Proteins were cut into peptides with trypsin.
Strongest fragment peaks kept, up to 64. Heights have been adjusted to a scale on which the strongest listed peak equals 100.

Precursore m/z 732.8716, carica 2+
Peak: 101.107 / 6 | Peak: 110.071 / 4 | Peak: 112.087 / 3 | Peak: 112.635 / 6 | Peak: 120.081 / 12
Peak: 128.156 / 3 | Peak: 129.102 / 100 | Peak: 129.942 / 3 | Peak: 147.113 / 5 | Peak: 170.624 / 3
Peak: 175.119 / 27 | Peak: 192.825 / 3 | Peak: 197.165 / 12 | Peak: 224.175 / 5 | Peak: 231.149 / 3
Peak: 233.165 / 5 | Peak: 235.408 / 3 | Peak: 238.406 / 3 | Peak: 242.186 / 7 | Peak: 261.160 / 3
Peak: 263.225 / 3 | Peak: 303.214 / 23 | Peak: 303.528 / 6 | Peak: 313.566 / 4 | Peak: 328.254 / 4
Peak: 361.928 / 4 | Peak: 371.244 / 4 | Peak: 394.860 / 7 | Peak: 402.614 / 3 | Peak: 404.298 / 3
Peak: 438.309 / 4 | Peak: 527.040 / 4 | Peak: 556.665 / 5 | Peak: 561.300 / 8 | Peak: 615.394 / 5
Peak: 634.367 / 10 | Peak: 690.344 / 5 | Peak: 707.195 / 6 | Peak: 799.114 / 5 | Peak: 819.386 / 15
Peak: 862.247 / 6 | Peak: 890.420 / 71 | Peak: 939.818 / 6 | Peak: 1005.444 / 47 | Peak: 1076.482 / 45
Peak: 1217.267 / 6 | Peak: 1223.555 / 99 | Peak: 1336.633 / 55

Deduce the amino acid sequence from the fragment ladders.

The precursor appears at m/z 732.8716 with charge 2+; its neutral mass is 1463.729 Da.

y series, read from the C-terminus, starting from water plus a proton (19.018):
y1 175.119: +156.101 = R
y2 303.214: +128.095 = K
y4 561.300: +258.086 = a gap consistent with E + E
y5 690.344: +129.044 = E
y6 819.386: +129.042 = E
y7 890.420: +71.034 = A
y8 1005.444: +115.024 = D
y9 1076.482: +71.038 = A
y10 1223.555: +147.073 = F
y11 1336.633: +113.078 = L/I
Gap from the last y ion to MH+: 128.10 = K

Sequence with mass gaps: KLFADAEE(258.086 Da)KR. Any L could be I.

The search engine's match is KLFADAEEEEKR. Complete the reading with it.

The gap of 258.086 is EE, calculated 258.085.
Whole peptide: calculated 1463.726 Da, measured 1463.729.

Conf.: 99%
Assigned peaks:
y10: 1223.555
y7: 890.420
y11: 1336.633
y8: 1005.444
y9: 1076.482
y1: 175.119
y2: 303.214
y6: 819.386
imm F: 120.081
y4: 561.300
b2: 242.186
a1: 101.107
y5: 690.344
b2-H2O: 224.175
internal-LF-CO: 233.165
b3-H2O: 371.244
internal-LF: 261.160
imm R-NH3: 112.087